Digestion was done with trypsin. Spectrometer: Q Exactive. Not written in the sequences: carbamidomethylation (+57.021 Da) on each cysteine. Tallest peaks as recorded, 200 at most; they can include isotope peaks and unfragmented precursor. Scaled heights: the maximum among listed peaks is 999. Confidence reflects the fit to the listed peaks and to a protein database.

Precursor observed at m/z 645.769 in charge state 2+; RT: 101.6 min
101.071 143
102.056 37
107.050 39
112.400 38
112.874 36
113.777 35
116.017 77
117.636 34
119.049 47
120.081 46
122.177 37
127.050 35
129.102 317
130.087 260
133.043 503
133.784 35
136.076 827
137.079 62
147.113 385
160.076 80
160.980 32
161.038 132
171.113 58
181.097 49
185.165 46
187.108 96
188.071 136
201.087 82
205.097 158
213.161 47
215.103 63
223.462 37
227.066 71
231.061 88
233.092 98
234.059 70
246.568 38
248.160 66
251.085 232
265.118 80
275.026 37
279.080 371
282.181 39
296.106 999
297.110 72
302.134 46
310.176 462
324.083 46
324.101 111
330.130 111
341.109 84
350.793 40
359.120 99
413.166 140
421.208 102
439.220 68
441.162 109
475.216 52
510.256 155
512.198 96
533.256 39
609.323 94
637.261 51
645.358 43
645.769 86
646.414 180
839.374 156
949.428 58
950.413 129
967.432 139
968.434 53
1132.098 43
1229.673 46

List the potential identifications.
CYQDDVAEYK
Confidence: 99%

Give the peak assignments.
101.071 imm. Q; 102.056 imm. E; 129.102 y1-H2O; 130.087 y1-NH3; 133.043 a1; 136.076 imm. Y; 137.079 imm. Y 13C; 147.113 y1; 171.113 VA internal; 187.108 DV-CO internal; 201.087 AE internal; 215.103 DV internal; 231.061 DD internal; 296.106 a2; 297.110 a2 13C; 310.176 y2; 324.101 b2; 330.130 DDV internal; 359.120 QDD internal; 421.208 y3-H2O; 439.220 y3; 475.216 y8-H2O²⁺; 510.256 y4; 609.323 y5; 637.261 precursor-NH3²⁺; 645.769 precursor²⁺; 839.374 y7; 949.428 y8-H2O; 950.413 y8-NH3; 967.432 y8; 968.434 y8 13C

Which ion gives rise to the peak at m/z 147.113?
You are looking at y1 at m/z 147.113, which corresponds to the last residue (K), charge 1+.

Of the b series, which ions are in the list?
b2.

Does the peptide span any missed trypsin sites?
None.

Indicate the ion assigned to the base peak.
That peak, m/z 296.106, is a2: the first 2 residues (CY), charge 1+, minus CO.